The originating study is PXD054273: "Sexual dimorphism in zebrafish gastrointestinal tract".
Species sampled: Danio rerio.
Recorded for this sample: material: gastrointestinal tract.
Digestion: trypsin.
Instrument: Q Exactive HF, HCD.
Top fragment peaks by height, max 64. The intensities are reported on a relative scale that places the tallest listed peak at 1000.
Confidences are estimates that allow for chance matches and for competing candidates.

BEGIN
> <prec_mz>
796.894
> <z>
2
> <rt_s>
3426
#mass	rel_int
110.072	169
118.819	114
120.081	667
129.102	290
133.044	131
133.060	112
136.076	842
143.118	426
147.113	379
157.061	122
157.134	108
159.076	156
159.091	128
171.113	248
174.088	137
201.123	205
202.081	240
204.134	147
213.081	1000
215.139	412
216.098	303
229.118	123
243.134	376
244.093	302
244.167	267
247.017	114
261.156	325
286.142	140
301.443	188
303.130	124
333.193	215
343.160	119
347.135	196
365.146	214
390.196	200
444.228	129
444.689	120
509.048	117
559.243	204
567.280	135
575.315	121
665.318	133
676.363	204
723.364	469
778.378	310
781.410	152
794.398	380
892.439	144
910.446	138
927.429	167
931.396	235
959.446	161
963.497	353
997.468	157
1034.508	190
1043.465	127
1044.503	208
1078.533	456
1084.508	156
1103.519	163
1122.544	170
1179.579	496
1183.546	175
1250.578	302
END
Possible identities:
1) AVDQTDSSITLEWK (confidence 0.99)
Molecular formula: C69H109N17O26
Explained intensity: 24%
Backbone bonds with an ion: 9 of 13
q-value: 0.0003
Protein match: Tenascin isoform X1 (tnca, A0AB32TRK9)
Protein positions: 869-882
Protein's organism: Danio rerio
Neutral mass: 1591.773 Da
Order not fixed by the main ion series: A1-V2, S7-I9, L11-E12
Assignments: 129.102 -> y1-H2O | 143.118 -> a2 | 147.113 -> y1 | 159.091 -> immonium W | 171.113 -> b2 | 286.142 -> b3 | 333.193 -> y2 | 343.160 -> int VDQ | 444.228 -> y3-H2O | 575.315 -> y4 | 676.363 -> y5 | 963.497 -> y8 | 1078.533 -> y9 | 1179.579 -> y10